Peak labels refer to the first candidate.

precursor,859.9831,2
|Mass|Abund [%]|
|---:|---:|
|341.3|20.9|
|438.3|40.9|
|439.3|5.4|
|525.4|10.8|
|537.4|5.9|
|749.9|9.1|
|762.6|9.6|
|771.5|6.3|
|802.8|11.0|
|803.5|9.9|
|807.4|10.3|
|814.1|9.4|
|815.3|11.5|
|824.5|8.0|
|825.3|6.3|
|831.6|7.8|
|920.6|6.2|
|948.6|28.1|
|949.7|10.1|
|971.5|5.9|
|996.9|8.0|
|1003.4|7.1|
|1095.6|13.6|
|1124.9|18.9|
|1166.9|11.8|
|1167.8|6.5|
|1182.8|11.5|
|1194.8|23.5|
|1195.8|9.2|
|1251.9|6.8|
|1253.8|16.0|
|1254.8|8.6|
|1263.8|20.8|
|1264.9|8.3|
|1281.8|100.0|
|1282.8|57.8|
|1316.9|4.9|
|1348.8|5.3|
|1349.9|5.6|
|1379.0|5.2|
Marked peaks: y3 = 341.3 | y4 = 438.3 | y5 = 525.4 | y7 = 771.5 | y11 = 1182.8 | b5 = 537.4 | b7 = 762.6 | b9 = 948.6 | b10 = 1095.6 | b11 = 1194.8 | b12 = 1281.8 | b13 = 1379.0 | b8-18 = 831.6 | b12-18 = 1263.8 | a9 = 920.6 | a12 = 1253.8 | y4 M+1 = 439.3 | b9 M+1 = 949.7 | b11 M+1 = 1195.8 | b12-18 M+1 = 1264.9 | b12 M+1 = 1282.8
Interpretation: (pyro)-QVAVRPQSVFVSPPPK - 0.90
Formula: C80H127N21O21
Monoisotopic mass: 1717.9515 Da
Error: +0.1 ppm
Bonds covered: 7 of 15
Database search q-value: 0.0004
From protein: SH3 and PX domain-containing protein 2A (SH3PXD2A, Q5TCZ1)
Position in protein: 974-989
Protein's organism: Homo sapiens
Residues whose order the peaks leave open: Q1-R5, P6-Q7, S8-V9, P14-K16

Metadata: Source species: Homo sapiens. Experimental condition: strain: MDA-MB-231; material: cells; extract: avidin pulldown of biotinylated proteins. Protease: trypsin. These spectra were measured on LTQ Orbitrap Velos. Fragments were measured at unit resolution, so match them within 0.5 m/z.